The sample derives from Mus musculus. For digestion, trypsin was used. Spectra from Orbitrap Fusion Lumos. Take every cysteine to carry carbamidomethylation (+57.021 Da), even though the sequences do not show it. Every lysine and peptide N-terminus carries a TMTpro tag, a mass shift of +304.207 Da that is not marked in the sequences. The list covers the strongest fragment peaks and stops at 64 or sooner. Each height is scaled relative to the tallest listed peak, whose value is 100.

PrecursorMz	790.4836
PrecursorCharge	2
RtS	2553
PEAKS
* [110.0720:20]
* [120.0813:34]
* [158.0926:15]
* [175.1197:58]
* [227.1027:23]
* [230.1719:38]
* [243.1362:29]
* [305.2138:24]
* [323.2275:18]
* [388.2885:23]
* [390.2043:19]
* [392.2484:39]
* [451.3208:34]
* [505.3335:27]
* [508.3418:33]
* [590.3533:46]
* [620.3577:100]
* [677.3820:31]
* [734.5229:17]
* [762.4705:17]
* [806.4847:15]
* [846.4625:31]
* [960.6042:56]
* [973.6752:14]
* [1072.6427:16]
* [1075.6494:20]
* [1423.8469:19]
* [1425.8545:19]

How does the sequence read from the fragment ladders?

The precursor, m/z 790.4836 with charge state 2+, has neutral mass 1578.953 Da.

y series, C-terminal end first, starting from the mass of water plus a proton (19.018):
y1 451.3208: +432.3030 = K(+304.21)
y2 508.3418: +57.0210 = G
y4 734.5229: +226.1811 = perhaps L/I + L/I
y6 960.6042: +226.0813 = possibly E + P (order not shown)
y7 1075.6494: +115.0452 = D
MH+ - last y ion: 504.31 = possibly L/I + S, or T + V, after taking off the terminal +304.21 (order not shown)

b ladder, read from the N-terminal end, beginning with a proton (1.007):
b1 392.2484: +391.2411 = S with the terminal +304.21
b2 505.3335: +113.0851 = L/I
b3 620.3577: +115.0242 = D
b5 846.4625: +226.1048 = possibly E + P (order not shown)
b7 1072.6427: +226.1802 = perhaps L/I + L/I
Step from the final b ion to the whole peptide (MH+ - H2O): 489.31 = possibly G + K(+304.21) (order not shown)

Together the steps give SLD[226.1048][226.1802]GK, with each open stretch written as its mass. L is written for L/I.

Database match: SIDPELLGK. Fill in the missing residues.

226.1048 Da is PE, whose residues add up to 226.095.
226.1802 Da is LL, whose residues add up to 226.168.
The peptide's calculated mass is 1578.948 Da.

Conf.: 0.99
What each peak is: 227.1027 (int PE); 243.1362 (int EL); 305.2138 (whole tag); 392.2484 (b1); 451.3208 (y1); 505.3335 (b2); 508.3418 (y2); 620.3577 (b3); 734.5229 (y4); 846.4625 (b5); 960.6042 (y6); 1072.6427 (b7); 1075.6494 (y7)